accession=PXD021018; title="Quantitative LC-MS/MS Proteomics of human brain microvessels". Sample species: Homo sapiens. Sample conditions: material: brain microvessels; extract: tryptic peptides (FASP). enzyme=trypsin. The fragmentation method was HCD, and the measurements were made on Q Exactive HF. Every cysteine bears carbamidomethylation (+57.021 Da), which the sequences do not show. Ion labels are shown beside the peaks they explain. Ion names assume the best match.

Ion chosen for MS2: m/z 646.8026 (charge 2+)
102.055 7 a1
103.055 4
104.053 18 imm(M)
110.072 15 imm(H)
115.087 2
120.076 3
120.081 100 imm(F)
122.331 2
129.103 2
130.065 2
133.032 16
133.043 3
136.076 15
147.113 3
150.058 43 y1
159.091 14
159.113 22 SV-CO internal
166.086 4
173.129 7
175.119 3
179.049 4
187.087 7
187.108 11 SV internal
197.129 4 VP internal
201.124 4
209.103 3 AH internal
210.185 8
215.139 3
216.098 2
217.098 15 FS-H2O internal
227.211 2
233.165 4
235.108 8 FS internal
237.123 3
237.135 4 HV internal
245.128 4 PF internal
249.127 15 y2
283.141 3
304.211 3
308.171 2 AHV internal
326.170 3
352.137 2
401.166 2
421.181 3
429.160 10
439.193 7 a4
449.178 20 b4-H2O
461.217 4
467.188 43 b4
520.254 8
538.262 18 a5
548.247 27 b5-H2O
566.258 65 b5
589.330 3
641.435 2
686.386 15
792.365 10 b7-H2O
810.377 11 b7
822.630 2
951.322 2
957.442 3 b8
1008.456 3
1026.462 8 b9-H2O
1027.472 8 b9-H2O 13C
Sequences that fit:
1. EEAHVPFFSVM (firm)
Mods: none; Formula: C60H85N13O17S; Precursor error: -0.0 ppm; Share of listed intensity explained: 73%; Bond coverage: 6 of 10; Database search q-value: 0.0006; Precursor neutral mass: 1291.591 Da; Termini: one end was not made by the enzyme; Residues whose order the peaks leave open: E1-H4, P6-F7